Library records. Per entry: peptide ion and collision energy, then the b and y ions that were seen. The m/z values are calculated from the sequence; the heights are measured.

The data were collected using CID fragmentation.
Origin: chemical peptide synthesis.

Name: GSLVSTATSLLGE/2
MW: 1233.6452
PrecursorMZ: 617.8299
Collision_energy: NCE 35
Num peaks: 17
205.082 14 y(2)
258.145 9 b(3)
318.166 17 y(3)
357.213 47 b(4)
431.250 13 y(4)
444.245 15 b(5)
518.282 60 y(5)
545.293 24 b(6)
690.367 37 y(7)
717.378 41 b(8)
791.415 32 y(8)
804.410 10 b(9)
878.447 100 y(9)
917.494 21 b(10)
977.515 9 y(10)
1030.578 41 b(11)
1087.599 8 b(12)

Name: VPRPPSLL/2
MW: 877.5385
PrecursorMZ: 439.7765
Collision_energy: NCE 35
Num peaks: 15
132.102 11 y(1)
197.128 3 b(2)
245.186 13 y(2)
274.171 1 b(5)^2
317.687 7 b(6)^2
341.716 1 y(6)^2
353.230 11 b(3)
374.229 41 b(7)^2
390.242 100 y(7)^2
429.271 1 y(4)
526.324 16 y(5)
634.367 20 b(6)
682.425 17 y(6)
747.451 74 b(7)
779.477 23 y(7)

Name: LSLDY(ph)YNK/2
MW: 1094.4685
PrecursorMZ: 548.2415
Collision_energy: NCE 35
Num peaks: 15
201.123 24 b(2)
261.156 12 y(2)
314.207 3 b(3)
334.128 1 y(4)^2
424.219 10 y(3)
429.234 19 b(4)
448.184 92 y(6)^2
491.700 15 y(7)^2
667.249 31 y(4)
672.264 12 b(5)
782.276 68 y(5)
835.327 14 b(6)
895.360 100 y(6)
949.370 13 b(7)
982.392 39 y(7)

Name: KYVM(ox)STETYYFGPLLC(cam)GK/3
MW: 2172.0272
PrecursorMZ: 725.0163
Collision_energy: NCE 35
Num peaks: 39
292.166 2 b(2)
344.197 17 y(6)^2
363.678 1 b(6)^2
364.165 16 y(3)
372.707 4 y(7)^2
391.234 3 b(3)
428.199 3 b(7)^2
446.241 25 y(8)^2
477.249 13 y(4)
478.723 4 b(8)^2
527.773 7 y(9)^2
538.269 4 b(4)
560.255 14 b(9)^2
590.333 4 y(5)
609.305 12 y(10)^2
625.301 11 b(5)
641.787 22 b(10)^2
659.829 12 y(11)^2
687.386 70 y(6)
715.321 94 b(11)^2
743.832 13 b(12)^2
744.407 100 y(7)
774.874 7 y(13)^2
792.358 3 b(13)^2
818.390 4 y(14)^2
848.900 9 b(14)^2
855.392 2 b(7)
891.476 58 y(8)
905.442 27 b(15)^2
941.442 2 y(16)^2
956.439 7 b(8)
985.457 23 b(16)^2
1013.968 5 b(17)^2
1022.973 10 y(17)^2
1054.539 16 y(9)
1119.503 16 b(9)
1282.566 11 b(10)
1429.634 2 b(11)
1486.656 3 b(12)

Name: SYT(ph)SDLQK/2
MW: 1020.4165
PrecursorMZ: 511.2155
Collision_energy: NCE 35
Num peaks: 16
147.113 3 y(1)
251.103 38 b(2)
252.145 4 y(4)^2
275.171 4 y(2)
295.661 2 y(5)^2
386.168 2 y(6)^2
388.255 13 y(3)
432.117 22 b(3)
467.700 17 y(7)^2
503.282 37 y(4)
590.314 33 y(5)
634.176 9 b(5)
747.260 3 b(6)
771.328 100 y(6)
875.318 11 b(7)
934.392 1 y(7)